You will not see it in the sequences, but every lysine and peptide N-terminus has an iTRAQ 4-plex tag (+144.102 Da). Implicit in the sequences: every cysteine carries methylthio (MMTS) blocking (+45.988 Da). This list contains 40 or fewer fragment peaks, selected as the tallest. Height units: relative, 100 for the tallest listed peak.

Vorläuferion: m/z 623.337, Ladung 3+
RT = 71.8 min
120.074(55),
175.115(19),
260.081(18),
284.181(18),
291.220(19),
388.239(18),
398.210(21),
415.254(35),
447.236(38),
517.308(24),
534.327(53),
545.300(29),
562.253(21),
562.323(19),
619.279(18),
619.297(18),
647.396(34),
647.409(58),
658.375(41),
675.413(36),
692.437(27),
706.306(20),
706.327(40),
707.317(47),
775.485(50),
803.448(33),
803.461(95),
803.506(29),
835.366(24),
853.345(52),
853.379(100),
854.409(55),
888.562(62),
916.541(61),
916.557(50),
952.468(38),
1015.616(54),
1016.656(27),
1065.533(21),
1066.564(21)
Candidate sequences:
1) RNFLQLVFSGDNTGR - very high
Molecular formula: C79[13C]3H130N25[15N]O24; Theoretical neutral mass: 1866.9822 Da; Backbone bonds with an ion: 10 of 14; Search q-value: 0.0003; Precursor neutral mass: 1866.989 Da; Stretches of unproven order: R1-N2, N12-R15
Peaks accounted for:
- y_8, 853.38
- b_5, 803.46
- b_6, 916.54
- a_4, 647.41
- b_7, 1015.62
- a_3, 534.33
- b_4-NH3, 658.38
- y_4, 447.24
- b_4, 675.41
- b_2, 415.25
- b_3-NH3, 545.30
- y_8-H2O, 835.37
- y_5, 562.25
- y_10, 1065.53
- y_7, 706.31
- b_3, 562.32
- y_6, 619.28

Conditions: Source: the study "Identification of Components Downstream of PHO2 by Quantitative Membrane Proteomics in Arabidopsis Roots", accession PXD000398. This sample is of Arabidopsis thaliana origin. The sample: material: root; fraction: SCX fraction 48. The digest was prepared with trypsin. The instrument was TripleTOF 5600.